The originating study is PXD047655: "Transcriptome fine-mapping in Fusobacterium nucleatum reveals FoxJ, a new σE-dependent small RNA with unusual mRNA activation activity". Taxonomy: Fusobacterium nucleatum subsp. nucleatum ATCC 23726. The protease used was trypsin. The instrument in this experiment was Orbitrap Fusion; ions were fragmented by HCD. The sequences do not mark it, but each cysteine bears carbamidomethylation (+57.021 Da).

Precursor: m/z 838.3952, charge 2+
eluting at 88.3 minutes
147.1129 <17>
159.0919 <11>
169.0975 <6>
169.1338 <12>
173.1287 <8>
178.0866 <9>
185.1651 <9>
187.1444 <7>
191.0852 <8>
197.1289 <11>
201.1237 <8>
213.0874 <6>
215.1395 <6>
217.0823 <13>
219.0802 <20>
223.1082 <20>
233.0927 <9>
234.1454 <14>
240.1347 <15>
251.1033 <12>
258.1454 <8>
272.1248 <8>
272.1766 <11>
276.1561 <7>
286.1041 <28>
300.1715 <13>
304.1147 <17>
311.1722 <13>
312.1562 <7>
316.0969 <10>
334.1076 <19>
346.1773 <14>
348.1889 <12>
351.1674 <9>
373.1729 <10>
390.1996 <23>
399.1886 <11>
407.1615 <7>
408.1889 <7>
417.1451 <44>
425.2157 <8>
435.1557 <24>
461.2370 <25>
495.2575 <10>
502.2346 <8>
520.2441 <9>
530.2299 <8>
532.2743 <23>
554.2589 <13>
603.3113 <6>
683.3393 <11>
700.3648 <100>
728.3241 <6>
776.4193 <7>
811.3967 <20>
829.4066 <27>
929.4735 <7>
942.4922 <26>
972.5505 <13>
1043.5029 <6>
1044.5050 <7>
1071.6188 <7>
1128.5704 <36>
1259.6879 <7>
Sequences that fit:
1. MSDTIWLEPAAANEK [fairly high]
Calculated monoisotopic mass: 1674.7923 Da
Mass error: -9.8 ppm
Matched intensity: 71%
Bonds covered: 13 of 14
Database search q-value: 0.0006
Source protein: Complement resistance protein TraT (HMPREF0397_0203, D5RAG8)
Residues: 39-53
Organism: Fusobacterium nucleatum
Observed mass: 1674.776 Da
Assignments: y1 147.1129; imm(W) 159.0919; int PA 169.0975; int TI-CO 187.1444; a2 191.0852; int TI-H2O 197.1289; int TI 215.1395; int DT 217.0823; b2 219.0802; int PAA 240.1347; y2-H2O 258.1454; int IW-CO 272.1766; y2 276.1561; int SDT-H2O 286.1041; int IW 300.1715; int SDT 304.1147; int PAAA 311.1722; b3-H2O 316.0969; b3 334.1076; y3-NH3 373.1729; y3 390.1996; a4 407.1615; b4-H2O 417.1451; int PAAAN 425.2157; b4 435.1557; y4 461.2370; b5-H2O 530.2299; y5 532.2743; int PAAANE 554.2589; y6 603.3113; y7-NH3 683.3393; y7 700.3648; y8-H2O 811.3967; y8 829.4066; y9 942.4922; y10 1128.5704